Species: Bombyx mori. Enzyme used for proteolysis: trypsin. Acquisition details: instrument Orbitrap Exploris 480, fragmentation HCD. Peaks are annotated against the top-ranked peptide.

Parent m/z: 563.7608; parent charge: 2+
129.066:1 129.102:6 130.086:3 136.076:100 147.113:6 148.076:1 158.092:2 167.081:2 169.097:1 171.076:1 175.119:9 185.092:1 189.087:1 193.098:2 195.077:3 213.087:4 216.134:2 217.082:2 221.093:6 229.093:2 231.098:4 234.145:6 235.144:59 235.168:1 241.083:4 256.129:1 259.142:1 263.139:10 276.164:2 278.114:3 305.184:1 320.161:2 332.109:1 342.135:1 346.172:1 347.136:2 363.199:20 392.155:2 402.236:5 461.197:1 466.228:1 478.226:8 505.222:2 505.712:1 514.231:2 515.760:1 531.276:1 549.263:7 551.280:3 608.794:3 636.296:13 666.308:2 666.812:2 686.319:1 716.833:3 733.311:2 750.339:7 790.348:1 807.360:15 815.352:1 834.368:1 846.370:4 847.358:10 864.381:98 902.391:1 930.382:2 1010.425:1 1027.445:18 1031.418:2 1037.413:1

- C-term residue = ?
  Arginine [R].

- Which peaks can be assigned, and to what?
  y1 +R = 175.119 | y2 +T = 276.164 | y3 +S = 363.199 | y4 +D = 478.226 | y5 +A = 549.263 | y6 +S = 636.296 | y7 +N = 750.339 | y8 +G = 807.360 | y9 +G = 864.381 | y10 +Y = 1027.445 | y10^2+ = 514.231 | b2 +VY = 263.139 | b3 +G = 320.161 | y1-17 = 158.092 | y2-17 = 259.142 | y3-17 = 346.172 | y4-17 = 461.197 | y7-17 = 733.311 | y9-18 = 846.370 | y9-17 = 847.358 | y10-17 = 1010.425 | y10-18^2+ = 505.222 | y10-17^2+ = 505.712 | a2 = 235.144 | internal-ST-18 = 171.076 | internal-ST = 189.087 | internal-YG-28 = 193.098 | internal-YG = 221.093 | internal-GGN = 229.093 | internal-YGG = 278.114 | internal-YGGN = 392.155 | Imm-Y = 136.076

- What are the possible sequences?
  1) VYGGNSADSTR, firm

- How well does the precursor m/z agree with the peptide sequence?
  From the calculated m/z, 563.7598, an error of +1.8 ppm follows.

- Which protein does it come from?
  Low molecular mass lipoprotein PBMHPC-23 (P09338), residues 192 to 202 (shared; other genes: 3).